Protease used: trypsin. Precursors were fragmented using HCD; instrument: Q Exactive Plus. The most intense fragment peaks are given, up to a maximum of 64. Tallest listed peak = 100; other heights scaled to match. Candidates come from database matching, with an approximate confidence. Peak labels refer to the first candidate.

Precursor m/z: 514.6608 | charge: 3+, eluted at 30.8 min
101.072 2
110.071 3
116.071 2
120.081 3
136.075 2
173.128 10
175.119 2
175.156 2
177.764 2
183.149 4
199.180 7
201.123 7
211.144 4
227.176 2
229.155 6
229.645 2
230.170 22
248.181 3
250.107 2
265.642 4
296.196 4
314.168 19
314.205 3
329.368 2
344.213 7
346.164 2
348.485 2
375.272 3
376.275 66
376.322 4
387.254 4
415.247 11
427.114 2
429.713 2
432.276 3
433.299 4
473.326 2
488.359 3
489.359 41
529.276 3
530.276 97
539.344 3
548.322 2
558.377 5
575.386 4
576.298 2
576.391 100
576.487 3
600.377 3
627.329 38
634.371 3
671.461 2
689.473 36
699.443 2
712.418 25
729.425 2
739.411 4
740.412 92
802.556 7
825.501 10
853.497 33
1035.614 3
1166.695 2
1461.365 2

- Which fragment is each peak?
    376.275 y1 +K[TMT6plex]
  489.359 y2 +L
  576.391 y3 +S
  689.473 y4 +I
  802.556 y5 +L
  344.213 b1 +[TMT6plex]-N
  415.247 b2 +A
  530.276 b3 +D
  627.329 b4 +P
  740.412 b5 +L
  853.497 b6 +L
  1166.695 b9 +ISL
  558.377 y3-H2O
  671.461 y4-H2O
  387.254 a2
  712.418 a5
  825.501 a6
  173.128 internal IS-CO
  183.149 internal PL-CO
  199.180 internal LL-CO
  201.123 internal IS
  211.144 internal PL
  227.176 internal LL
  296.196 internal LIS-H2O
  314.205 internal LIS
  230.170 intact tag

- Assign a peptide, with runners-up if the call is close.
  #1 [TMT6plex]-NADPLLISLK[TMT6plex]: very strong, 99%

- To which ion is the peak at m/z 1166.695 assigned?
  The ion b9 gives the peak at m/z 1166.695; it corresponds to the first 9 residues (NADPLLISL), charge 1+.